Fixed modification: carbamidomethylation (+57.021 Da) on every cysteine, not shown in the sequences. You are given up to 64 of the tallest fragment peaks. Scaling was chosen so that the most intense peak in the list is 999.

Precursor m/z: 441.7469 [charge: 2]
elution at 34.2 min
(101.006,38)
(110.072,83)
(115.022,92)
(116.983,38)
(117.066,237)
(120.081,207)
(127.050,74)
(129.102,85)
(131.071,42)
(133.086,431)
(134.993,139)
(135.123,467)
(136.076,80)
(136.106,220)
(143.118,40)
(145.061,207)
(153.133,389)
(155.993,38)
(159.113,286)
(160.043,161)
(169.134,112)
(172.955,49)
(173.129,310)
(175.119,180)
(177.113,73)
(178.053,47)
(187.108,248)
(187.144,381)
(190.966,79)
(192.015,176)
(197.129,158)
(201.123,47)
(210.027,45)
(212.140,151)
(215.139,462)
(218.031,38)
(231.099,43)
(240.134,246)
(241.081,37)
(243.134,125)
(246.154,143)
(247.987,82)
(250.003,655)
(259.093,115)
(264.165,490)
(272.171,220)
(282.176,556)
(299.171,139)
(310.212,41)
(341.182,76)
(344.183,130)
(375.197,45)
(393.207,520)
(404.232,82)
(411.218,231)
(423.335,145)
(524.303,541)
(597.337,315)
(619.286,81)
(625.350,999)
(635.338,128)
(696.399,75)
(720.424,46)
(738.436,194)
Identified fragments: y1 at 153.133, y2 at 282.176, y3 at 411.218, y4 at 524.303, y5 at 625.350, y6 at 738.436, b2 at 145.061, y1-H2O at 135.123, y1-NH3 at 136.106, y2-H2O at 264.165, y3-H2O at 393.207, y6-H2O at 720.424, y7-H2O++ at 404.232, b2-H2O at 127.050, b3-H2O at 240.134, b4-H2O at 341.182, a2 at 117.066, int SL-CO at 173.129, int LT-CO at 187.144, int LT-H2O at 197.129, int SL at 201.123, int LT at 215.139, int EE-CO at 231.099, int EE-H2O at 241.081, int LE at 243.134, int EE at 259.093, int TLE at 344.183
Peptide matches:
1) GSLTLEEK[Label:13C(6)]	99%
Molecular formula: C31[13C]6H65N9O15; Backbone bonds with an ion: 6 of 7; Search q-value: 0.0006; Source protein: SCY1-like protein 2 (Scyl2, Q8CFE4); Location: 676-683; Species: Mus musculus; Precursor neutral mass: 881.479 Da

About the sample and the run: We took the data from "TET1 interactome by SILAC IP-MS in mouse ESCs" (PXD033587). Organism: Mus musculus. enzyme=trypsin. Instrument used: LTQ Orbitrap Velos. Fragmentation used: HCD.